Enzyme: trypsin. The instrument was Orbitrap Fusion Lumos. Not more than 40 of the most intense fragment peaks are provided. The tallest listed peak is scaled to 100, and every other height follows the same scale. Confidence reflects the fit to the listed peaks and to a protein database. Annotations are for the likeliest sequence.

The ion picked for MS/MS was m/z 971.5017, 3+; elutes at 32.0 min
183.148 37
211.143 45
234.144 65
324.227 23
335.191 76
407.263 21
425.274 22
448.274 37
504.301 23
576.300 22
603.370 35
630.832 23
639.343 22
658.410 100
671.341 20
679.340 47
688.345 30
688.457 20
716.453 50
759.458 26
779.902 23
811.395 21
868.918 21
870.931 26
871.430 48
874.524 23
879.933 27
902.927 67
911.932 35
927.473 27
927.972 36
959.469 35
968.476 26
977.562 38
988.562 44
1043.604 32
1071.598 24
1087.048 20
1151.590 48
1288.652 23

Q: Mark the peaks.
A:
658.410 y6
335.191 y3
902.927 b16-H2O 2+
234.144 y2
716.453 b6
1151.590 b10
679.340 b12-H2O 2+
211.143 int PI
988.562 b9
977.562 y9
448.274 y4
183.148 int PI-CO
959.469 b17-H2O 2+
603.370 b5
911.932 b16 2+
688.345 b12 2+
759.458 y7
968.476 b17 2+
504.301 b4
324.227 int PLL
1288.652 b11
874.524 b8
425.274 int TPLL
576.300 b10 2+
811.395 b14 2+
688.457 a6

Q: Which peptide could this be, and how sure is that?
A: RPIHVISANM[+31.9898]HSVM[+15.9949]NSIFATPLLTSK (confidence 90%)